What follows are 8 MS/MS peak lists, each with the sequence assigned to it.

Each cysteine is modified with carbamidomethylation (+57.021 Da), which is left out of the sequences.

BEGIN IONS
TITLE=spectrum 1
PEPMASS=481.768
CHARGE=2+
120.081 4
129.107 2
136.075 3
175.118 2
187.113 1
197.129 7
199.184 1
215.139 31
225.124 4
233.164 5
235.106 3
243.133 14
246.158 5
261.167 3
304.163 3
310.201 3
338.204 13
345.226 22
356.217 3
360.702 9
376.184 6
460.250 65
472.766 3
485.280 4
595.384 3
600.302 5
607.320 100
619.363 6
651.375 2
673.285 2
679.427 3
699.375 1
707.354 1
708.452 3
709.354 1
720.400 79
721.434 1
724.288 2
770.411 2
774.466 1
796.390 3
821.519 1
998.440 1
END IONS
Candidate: EILFDVAR
Confidence: 0.99
Peak assignments: 175.118 (y1), 246.158 (y2), 345.226 (y3), 460.250 (y4), 607.320 (y5), 304.163 (y5++), 720.400 (y6), 360.702 (y6++), 243.133 (b2), 356.217 (b3), 225.124 (b2-H2O), 338.204 (b3-H2O), 485.280 (b4-H2O), 600.302 (b5-H2O), 699.375 (b6-H2O), 770.411 (b7-H2O), 215.139 (a2), 472.766 (parent-H2O++), 376.184 (int LFD), 120.081 (imm. F)

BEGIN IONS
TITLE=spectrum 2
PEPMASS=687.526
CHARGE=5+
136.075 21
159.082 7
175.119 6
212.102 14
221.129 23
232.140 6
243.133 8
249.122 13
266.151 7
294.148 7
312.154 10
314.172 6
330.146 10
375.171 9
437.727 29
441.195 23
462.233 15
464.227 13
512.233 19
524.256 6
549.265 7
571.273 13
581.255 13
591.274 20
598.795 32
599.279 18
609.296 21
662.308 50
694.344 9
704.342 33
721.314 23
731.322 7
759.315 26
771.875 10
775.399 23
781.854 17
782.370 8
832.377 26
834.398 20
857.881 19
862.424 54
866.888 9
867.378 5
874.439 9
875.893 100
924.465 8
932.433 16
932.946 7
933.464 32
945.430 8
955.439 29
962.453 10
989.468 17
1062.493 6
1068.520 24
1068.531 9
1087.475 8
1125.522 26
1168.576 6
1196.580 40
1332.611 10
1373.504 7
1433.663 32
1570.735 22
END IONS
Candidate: SANPHDHPVIQPNYLSTETDIDDFRHCVR
Confidence: 0.99
Peak assignments: 175.119 (y1), 571.273 (y4), 243.133 (y5+++), 874.439 (y6), 437.727 (y6++), 989.468 (y7), 609.296 (y9++), 1332.611 (y10), 1433.663 (y11), 781.854 (y12++), 832.377 (y13++), 875.893 (y14++), 932.433 (y15++), 759.315 (b7), 955.439 (b9), 1068.520 (b10), 1196.580 (b11), 598.795 (b11++), 704.342 (b13++), 1570.735 (b14), 524.256 (b14+++), 1087.475 (y8-NH3), 866.888 (y14-H2O++), 867.378 (y14-NH3++), 731.322 (a7), 212.102 (int NP), 136.075 (imm. Y)

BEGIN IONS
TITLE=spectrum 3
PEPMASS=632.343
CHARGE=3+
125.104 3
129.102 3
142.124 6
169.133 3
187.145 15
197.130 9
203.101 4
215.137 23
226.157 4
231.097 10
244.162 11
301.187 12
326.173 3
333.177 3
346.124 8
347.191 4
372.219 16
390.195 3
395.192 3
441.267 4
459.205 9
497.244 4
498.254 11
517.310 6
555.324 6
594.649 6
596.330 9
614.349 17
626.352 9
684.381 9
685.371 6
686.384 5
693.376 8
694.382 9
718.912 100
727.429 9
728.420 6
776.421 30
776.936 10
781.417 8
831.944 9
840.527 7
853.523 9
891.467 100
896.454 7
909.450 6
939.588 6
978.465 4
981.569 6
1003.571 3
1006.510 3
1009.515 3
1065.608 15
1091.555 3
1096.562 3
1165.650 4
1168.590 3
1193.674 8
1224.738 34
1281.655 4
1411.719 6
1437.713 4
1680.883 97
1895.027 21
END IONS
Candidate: LTEDPDERVLLLEAGPK
Confidence: 0.99
Peak assignments: 244.162 (y2), 301.187 (y3), 372.219 (y4), 614.349 (y6), 727.429 (y7), 840.527 (y8), 939.588 (y9), 1224.738 (y11), 718.912 (y13++), 776.421 (y14++), 1680.883 (y15), 891.467 (y16++), 594.649 (y16+++), 215.137 (b2), 459.205 (b4), 1168.590 (b10), 1281.655 (b11), 129.102 (y1-H2O), 226.157 (y2-H2O), 596.330 (y6-H2O), 831.944 (y15-H2O++), 197.130 (b2-H2O), 326.173 (b3-H2O), 187.145 (a2), 203.101 (int TE-CO), 231.097 (int TE), 346.124 (int TED)

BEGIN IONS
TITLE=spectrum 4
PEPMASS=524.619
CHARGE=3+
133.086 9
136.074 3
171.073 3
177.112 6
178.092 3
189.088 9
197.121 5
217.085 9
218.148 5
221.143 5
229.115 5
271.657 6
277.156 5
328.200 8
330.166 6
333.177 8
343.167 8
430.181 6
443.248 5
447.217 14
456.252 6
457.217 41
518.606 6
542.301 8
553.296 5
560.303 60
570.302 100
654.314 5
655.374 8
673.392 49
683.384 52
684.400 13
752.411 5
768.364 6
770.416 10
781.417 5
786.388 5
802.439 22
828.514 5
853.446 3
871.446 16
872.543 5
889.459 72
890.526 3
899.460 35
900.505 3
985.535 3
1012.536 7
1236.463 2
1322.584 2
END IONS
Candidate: ARNDLISELLNDAK
Confidence: 0.99
Peak assignments: 218.148 (y2), 333.177 (y3), 447.217 (y4), 560.303 (y5), 673.392 (y6), 802.439 (y7), 889.459 (y8), 457.217 (b4), 229.115 (b4++), 570.302 (b5), 683.384 (b6), 770.416 (b7), 899.460 (b8), 1012.536 (b9), 542.301 (y5-H2O), 655.374 (y6-H2O), 871.446 (y8-H2O), 985.535 (y9-NH3), 752.411 (b7-H2O), 518.606 (parent-H2O+++), 330.166 (int ISE), 443.248 (int LISE)

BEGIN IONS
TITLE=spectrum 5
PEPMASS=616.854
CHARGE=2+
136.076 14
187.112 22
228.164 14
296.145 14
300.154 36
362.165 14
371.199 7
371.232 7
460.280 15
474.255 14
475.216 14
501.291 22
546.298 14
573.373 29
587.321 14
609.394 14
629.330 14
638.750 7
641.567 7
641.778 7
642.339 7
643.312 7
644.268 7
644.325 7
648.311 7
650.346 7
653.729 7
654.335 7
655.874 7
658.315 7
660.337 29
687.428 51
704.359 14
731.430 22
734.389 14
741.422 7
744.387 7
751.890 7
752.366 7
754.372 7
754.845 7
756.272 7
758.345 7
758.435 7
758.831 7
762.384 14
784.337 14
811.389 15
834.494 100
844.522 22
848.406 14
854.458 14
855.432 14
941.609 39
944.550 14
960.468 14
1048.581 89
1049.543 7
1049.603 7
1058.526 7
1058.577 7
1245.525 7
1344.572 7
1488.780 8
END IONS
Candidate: ALDVFNITIAR
Confidence: 0.99
Peak assignments: 460.280 (y4), 573.373 (y5), 687.428 (y6), 834.494 (y7), 1048.581 (y9), 300.154 (b3), 546.298 (b5), 660.337 (b6), 1058.577 (b10), 643.312 (b6-NH3)

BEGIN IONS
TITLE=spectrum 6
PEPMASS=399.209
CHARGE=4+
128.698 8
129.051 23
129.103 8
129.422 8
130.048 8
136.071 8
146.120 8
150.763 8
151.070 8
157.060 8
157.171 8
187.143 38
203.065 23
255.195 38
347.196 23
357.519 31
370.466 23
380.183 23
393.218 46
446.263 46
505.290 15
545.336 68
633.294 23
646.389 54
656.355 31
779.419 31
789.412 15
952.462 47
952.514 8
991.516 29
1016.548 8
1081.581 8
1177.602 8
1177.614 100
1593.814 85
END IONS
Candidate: DSTIPKYDEEKLR
Confidence: 0.90
Peak assignments: 545.336 (y4), 789.412 (y6), 952.462 (y7), 1177.614 (y9), 393.218 (y9+++), 203.065 (b2), 1593.814 (parent)

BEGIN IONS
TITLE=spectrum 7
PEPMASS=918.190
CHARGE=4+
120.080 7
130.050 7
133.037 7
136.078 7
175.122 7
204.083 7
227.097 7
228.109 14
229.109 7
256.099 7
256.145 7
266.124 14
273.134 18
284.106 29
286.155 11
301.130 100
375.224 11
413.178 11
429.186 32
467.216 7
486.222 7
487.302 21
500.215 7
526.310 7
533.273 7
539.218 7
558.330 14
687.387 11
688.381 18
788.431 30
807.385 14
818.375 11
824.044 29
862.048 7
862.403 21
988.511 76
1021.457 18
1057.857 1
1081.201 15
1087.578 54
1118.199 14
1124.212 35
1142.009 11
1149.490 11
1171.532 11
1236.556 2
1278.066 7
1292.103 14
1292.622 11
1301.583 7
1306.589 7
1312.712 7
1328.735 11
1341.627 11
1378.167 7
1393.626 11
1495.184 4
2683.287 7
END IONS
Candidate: YHQAFADRDQSEQQRHESQQLVAETEALAQR
Confidence: 0.90
Peak assignments: 175.122 (y1), 487.302 (y4), 558.330 (y5), 687.387 (y6), 788.431 (y7), 988.511 (y9), 1087.578 (y10), 1328.735 (y12), 1081.201 (y28+++), 301.130 (b2), 429.186 (b3), 1171.532 (b19++), 824.044 (b20+++), 1292.103 (b21++), 1341.627 (b22++), 286.155 (y2-NH3), 486.222 (b8-H2O++), 1301.583 (b11-H2O), 273.134 (a2), 266.124 (int HQ), 120.080 (imm. F), 136.078 (imm. Y)

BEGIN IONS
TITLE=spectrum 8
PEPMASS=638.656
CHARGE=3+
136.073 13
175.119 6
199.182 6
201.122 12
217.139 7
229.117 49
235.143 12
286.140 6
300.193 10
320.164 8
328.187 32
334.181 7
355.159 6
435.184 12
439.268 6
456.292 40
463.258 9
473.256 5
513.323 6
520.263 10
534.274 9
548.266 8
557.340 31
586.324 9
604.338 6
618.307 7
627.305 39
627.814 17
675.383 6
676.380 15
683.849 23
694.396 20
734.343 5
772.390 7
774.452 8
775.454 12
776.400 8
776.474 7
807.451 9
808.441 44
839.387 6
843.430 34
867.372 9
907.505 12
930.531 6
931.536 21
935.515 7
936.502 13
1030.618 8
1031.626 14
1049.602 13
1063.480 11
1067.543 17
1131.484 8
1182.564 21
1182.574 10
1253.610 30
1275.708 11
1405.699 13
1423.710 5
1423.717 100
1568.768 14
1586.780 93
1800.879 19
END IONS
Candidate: LDVYGIADCVNHTPALR
Confidence: 0.99
Peak assignments: 175.119 (y1), 456.292 (y4), 557.340 (y5), 694.396 (y6), 808.441 (y7), 907.505 (y8), 1067.543 (y9), 534.274 (y9++), 1182.564 (y10), 1253.610 (y11), 627.305 (y11++), 683.849 (y12++), 1423.710 (y13), 1586.780 (y14), 843.430 (y15++), 1800.879 (y16), 229.117 (b2), 328.187 (b3), 548.266 (b5), 439.268 (y4-NH3), 676.380 (y6-H2O), 618.307 (y11-H2O++), 1405.699 (y13-H2O), 1568.768 (y14-H2O), 201.122 (a2), 300.193 (a3), 435.184 (int DVYG), 136.073 (imm. Y)

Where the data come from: The sample is from Sus scrofa domesticus. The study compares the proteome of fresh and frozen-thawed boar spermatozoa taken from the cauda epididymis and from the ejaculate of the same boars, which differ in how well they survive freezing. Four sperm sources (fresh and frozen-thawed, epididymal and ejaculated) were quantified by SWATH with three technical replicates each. The sample: material: spermatozoa. Digest: trypsin. The measurements were made on TripleTOF 5600.